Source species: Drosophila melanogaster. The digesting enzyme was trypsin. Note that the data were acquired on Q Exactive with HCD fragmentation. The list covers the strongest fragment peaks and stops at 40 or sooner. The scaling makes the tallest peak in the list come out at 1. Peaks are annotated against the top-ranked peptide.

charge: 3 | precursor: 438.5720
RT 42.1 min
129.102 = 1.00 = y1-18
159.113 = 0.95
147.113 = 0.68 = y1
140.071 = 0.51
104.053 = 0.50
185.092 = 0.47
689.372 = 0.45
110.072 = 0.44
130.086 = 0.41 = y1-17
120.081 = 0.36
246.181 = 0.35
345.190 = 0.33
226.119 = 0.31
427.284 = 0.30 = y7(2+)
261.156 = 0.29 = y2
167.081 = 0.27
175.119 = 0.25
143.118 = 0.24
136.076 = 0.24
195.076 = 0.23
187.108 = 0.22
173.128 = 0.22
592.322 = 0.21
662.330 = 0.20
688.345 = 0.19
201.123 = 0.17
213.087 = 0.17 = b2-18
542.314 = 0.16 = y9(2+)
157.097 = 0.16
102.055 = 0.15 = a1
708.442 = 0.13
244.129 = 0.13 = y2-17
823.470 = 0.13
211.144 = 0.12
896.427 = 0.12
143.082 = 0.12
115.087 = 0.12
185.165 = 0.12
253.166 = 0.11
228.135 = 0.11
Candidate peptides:
1. ETDDLRPLINK [90%]
Modified residues: none
Matched intensity: 28%
Backbone bonds with an ion: 4 of 10
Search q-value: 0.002
Measured neutral mass: 1312.694 Da